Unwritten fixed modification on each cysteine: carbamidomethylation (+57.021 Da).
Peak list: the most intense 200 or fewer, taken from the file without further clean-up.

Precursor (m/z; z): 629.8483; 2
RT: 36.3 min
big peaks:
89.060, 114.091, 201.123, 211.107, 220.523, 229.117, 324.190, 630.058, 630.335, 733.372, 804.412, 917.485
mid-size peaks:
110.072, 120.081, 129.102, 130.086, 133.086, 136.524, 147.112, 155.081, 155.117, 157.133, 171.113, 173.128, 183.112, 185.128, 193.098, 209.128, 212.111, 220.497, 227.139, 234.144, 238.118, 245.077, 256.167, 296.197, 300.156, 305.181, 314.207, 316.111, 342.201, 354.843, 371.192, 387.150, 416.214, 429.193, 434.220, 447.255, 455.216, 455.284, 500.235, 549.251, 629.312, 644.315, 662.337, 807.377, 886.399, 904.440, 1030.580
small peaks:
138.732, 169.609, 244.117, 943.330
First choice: (ac)-VSILAAIDEASK
Estimated confidence: 85%
Modified residues: acetylation on the N-terminus | Calculated mass: 1257.6816 Da | Error: +0.3 ppm | Backbone bonds with an ion: 10 of 11 | Species: Bos taurus
What each peak is: 114.091 -> a1, 129.102 -> y1-H2O, 130.086 -> y1-NH3, 147.112 -> y1, 157.133 -> int(LA-CO), 185.128 -> int(LA), 201.123 -> a2, 211.107 -> b2-H2O, 212.111 -> b2-H2O isotope, 229.117 -> b2, 234.144 -> y2, 245.077 -> int(DE), 256.167 -> int(LAA), 300.156 -> int(AID), 305.181 -> y3, 314.207 -> a3, 316.111 -> int(DEA), 324.190 -> b3-H2O, 342.201 -> b3, 371.192 -> int(AAID), 416.214 -> y4-H2O, 434.220 -> y4, 455.284 -> b4, 549.251 -> y5, 644.315 -> y6-H2O, 662.337 -> y6, 733.372 -> y7, 804.412 -> y8, 917.485 -> y9, 1030.580 -> y10

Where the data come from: Source organism: Plasmodium falciparum 3D7. The proteins underwent trypsin digestion. Fragmentation: HCD; instrument: Q Exactive HF.